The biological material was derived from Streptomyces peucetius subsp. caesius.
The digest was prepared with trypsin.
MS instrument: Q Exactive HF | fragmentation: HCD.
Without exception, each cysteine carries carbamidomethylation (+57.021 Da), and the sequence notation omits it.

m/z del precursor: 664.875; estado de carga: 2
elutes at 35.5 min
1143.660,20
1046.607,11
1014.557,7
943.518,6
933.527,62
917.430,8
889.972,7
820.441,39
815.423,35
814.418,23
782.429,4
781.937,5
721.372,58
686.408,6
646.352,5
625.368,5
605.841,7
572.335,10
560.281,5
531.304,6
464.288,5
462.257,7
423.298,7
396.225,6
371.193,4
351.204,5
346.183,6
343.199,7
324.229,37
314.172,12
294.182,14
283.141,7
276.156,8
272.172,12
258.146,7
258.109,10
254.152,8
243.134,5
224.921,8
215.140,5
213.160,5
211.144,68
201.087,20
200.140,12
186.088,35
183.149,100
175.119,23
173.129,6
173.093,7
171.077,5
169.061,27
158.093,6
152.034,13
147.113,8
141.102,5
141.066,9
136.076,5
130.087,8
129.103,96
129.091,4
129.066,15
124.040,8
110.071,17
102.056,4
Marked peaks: y(1) +K 147.113, y(2) +E 276.156, y(4) +SV 462.257, y(7) +GTT 721.372, y(8) +V 820.441, y(9) +L 933.527, y(10) +I 1046.607, y(11) +P 1143.660, y(11) 2+ 572.335, b(2) +GQ 186.088, b(3) +P 283.141, b(4) +I 396.225, y(1)-H2O 129.103, y(1)-NH3 130.087, y(2)-H2O 258.146, b(2)-NH3 169.061, a(2) 158.093, internal-PIL 324.229, internal-PILV 423.298, E immonium 102.056
Peptide candidates:
- GQPILVGTTSVEK 0.99
Modifications: none; Molecular formula: C58H101N15O20; Theoretical neutral mass: 1327.7347 Da; Intensity explained: 46%; Bonds covered: 8 of 12; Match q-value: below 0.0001; Protein: Protein translocase subunit SecA (secA, A0ABY6I8V9); Position in protein: 441-453; Protein's organism: Streptomyces peucetius